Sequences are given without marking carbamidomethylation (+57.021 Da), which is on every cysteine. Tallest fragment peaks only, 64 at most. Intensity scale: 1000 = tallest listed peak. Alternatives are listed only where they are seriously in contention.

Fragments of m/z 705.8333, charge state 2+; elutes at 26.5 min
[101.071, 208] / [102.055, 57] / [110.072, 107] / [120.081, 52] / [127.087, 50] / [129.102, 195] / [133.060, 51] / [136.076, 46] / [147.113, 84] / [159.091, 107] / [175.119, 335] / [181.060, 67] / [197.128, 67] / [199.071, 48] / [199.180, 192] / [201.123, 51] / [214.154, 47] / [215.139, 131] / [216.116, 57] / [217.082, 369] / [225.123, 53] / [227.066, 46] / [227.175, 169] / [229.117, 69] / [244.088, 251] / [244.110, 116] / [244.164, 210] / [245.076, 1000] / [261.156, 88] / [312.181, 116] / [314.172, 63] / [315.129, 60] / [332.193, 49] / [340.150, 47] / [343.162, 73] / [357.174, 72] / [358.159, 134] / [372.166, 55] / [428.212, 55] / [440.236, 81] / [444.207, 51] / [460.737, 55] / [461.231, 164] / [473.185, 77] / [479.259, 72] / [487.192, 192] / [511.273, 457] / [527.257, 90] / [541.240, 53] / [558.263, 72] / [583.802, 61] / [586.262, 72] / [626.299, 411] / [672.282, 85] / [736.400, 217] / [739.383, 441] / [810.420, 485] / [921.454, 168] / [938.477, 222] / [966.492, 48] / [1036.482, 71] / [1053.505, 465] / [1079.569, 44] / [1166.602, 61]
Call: DEIDQALDAQHR (0.99)
Modified residues: none; Calculated monoisotopic mass: 1409.6535 Da; Mass error: -1.0 ppm; Share of listed intensity explained: 65%; Protein match: Structural maintenance of chromosomes protein 3 (SMC3, Q9UQE7); Protein positions: 1143-1154
Identified fragments: 175.12 [y1]; 312.18 [y2]; 440.24 [y3]; 511.27 [y4]; 626.30 [y5]; 739.38 [y6]; 810.42 [y7]; 938.48 [y8]; 1053.51 [y9]; 527.26 [y9^2+]; 583.80 [y10^2+]; 245.08 [b2]; 358.16 [b3]; 473.19 [b4]; 672.28 [b6]; 921.45 [y8-NH3]; 460.74 [y8-H2O^2+]; 461.23 [y8-NH3^2+]; 1036.48 [y9-NH3]; 227.07 [b2-H2O]; 340.15 [b3-H2O]; 217.08 [a2]; 201.12 [internal ID-CO]; 229.12 [internal ID]; 315.13 [internal DQA]; 357.17 [internal IDQ]; 428.21 [internal IDQA]; 101.07 [imm(Q)]; 102.06 [imm(E)]; 110.07 [imm(H)]

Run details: Organism: Homo sapiens. The sample: run type: fraction series; strain: HCCLM3; material: cells; health: hepatocellular carcinoma; method: Q Exactive, data-dependent LC-MS/MS. Fragmentation by HCD.